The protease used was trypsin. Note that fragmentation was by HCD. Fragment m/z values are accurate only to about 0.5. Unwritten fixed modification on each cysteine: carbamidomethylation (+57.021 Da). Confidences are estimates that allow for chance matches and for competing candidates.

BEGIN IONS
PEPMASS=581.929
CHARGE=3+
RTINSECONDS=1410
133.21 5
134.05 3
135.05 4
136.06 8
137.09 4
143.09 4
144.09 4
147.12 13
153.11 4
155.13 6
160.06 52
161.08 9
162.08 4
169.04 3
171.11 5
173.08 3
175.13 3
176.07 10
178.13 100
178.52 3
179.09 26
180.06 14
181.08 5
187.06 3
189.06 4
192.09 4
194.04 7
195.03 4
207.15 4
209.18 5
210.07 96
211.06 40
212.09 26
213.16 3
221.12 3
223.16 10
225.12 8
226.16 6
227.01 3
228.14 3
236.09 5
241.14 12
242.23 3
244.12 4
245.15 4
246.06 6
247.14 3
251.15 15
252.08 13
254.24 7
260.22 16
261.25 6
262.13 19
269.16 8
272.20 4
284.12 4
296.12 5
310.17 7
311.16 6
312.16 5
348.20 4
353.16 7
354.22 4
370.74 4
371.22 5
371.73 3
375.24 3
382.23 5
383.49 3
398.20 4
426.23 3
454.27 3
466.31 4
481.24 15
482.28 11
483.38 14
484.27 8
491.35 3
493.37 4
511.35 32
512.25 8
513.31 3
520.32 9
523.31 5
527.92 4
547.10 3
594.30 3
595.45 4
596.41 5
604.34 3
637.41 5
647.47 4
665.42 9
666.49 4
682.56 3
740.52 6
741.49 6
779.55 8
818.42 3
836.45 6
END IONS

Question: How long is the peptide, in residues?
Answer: 17 residues.

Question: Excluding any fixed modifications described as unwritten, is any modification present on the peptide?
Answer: The answer is no.

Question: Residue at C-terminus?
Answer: Asparagine, symbol N.

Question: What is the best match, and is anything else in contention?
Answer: RPGAEPGNEGSTAHSYN, confident

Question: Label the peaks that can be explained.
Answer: {"y1+ +N": 133.21, "y4+ +HSY": 520.32, "y8+": 836.45, "b2+ +RP": 254.24, "b5+ +GAE": 511.35, "b7+ +PG": 665.42, "b5-H2O+": 493.37, "immonium Y": 136.06, "b5+ 13C": 512.25, "b7+ 13C": 666.49}

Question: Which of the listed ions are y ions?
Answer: y1, y4 and y8.